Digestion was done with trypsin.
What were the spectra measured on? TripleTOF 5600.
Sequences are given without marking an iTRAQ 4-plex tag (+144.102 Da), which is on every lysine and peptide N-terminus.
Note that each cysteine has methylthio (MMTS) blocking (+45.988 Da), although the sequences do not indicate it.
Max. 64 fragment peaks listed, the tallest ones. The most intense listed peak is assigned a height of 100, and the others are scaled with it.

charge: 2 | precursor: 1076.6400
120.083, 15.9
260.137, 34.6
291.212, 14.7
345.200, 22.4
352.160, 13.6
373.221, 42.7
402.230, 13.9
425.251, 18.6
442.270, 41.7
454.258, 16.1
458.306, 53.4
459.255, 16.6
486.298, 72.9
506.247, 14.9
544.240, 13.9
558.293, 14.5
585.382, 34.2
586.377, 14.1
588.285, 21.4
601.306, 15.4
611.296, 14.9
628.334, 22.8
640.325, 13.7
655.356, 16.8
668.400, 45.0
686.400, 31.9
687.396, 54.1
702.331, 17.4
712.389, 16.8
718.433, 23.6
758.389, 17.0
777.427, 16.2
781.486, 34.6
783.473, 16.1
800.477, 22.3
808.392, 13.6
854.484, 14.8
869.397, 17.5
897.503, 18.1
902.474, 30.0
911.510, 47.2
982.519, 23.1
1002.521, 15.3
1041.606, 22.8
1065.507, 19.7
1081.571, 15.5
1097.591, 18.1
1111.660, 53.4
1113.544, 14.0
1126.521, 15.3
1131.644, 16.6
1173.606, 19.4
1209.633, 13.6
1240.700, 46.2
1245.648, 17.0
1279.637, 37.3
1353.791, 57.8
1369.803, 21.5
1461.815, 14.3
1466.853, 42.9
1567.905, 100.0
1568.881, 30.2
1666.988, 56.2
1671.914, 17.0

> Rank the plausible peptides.
DLLVTLLESLGAEVLPLGR
Reliability: confident
Could also be: none in contention

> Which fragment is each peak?
y15	1567.905
b3	486.298
y13	1353.791
y16	1666.988
y11	1111.660
a3	458.306
y12	1240.700
b5-H2O	668.400
y14	1466.853
b2	373.221
y4	442.270
b1	260.137
b6-H2O	781.486
b4	585.382
b12	1369.803
y4-NH3	425.251
y7	783.473

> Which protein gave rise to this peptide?
Phosphomannomutase (DN052_02270, A0A2W1KKL4), residues 190 to 208 (not unique: other genes encoding it, 1).